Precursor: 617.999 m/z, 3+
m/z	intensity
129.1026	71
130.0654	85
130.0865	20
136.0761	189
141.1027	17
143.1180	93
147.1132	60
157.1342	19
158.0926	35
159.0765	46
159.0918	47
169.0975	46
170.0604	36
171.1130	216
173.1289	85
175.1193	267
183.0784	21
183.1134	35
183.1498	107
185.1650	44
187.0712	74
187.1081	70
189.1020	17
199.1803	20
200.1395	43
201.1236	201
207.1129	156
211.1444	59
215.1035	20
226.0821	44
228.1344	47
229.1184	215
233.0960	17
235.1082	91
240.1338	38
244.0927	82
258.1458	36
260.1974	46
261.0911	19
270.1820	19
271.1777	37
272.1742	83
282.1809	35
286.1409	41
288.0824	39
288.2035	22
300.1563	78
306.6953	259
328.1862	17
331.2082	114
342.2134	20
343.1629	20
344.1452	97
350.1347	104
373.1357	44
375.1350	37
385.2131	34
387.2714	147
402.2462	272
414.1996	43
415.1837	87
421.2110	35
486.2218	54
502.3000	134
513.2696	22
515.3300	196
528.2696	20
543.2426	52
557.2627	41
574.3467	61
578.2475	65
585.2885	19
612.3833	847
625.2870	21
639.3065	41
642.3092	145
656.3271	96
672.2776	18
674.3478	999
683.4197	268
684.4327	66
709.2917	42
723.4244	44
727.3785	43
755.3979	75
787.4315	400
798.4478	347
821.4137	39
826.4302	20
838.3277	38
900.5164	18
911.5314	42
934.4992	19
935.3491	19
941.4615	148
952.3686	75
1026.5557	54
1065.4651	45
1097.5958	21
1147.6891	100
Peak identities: 143.1180 [a2]; 158.0926 [y1-NH3]; 171.1130 [b2]; 175.1193 [y1]; 228.1344 [internal-AGV]; 270.1820 [b3]; 282.1809 [internal-APL]; 286.1409 [internal-AVD]; 300.1563 [internal-LAD]; 306.6953 [y6^2]; 331.2082 [y3]; 342.2134 [y7^2]; 343.1629 [internal-VDQ]; 344.1452 [internal-DLD]; 373.1357 [internal-DQE]; 402.2462 [y4]; 414.1996 [internal-AVDQ]; 415.1837 [internal-ADLD]; 486.2218 [internal-DQEL]; 513.2696 [b5]; 515.3300 [y5]; 612.3833 [y6]; 625.2870 [b6-NH3]; 642.3092 [b6]; 683.4197 [y7]; 755.3979 [b7]; 798.4478 [y8]; 826.4302 [b8]; 911.5314 [y9]; 941.4615 [b9]; 1026.5557 [y10]; 1097.5958 [y11]
Candidate peptides:
1. VAVDQELADLDAPLAGVR (very strong, 99%)
Modified residues: none
Backbone bonds with an ion: 14 of 17
Species: Paracoccus denitrificans
Precursor neutral mass: 1850.975 Da
Likely co-fragmented peptide: YADVEMENLIGDDVLR, charge 3, m/z 617.97; its peaks: 235.1082 [b2]; 288.2035 [y2]; 350.1347 [b3]; 387.2714 [y3]; 502.3000 [y4]; 578.2475 [b5]; 674.3478 [y6]; 709.2917 [b6]; 787.4315 [y7]; 838.3277 [b7]; 900.5164 [y8]; 952.3686 [b8]

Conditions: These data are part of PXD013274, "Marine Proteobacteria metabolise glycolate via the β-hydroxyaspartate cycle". Sampled organism(s): Paracoccus denitrificans PD1222. Conditions of this sample: strain: PD1222; material: cells; time: mid-exponential phase; extract: SDS lysate, tryptic peptides (SP3). The proteins were cleaved with trypsin. The instrument was Q Exactive.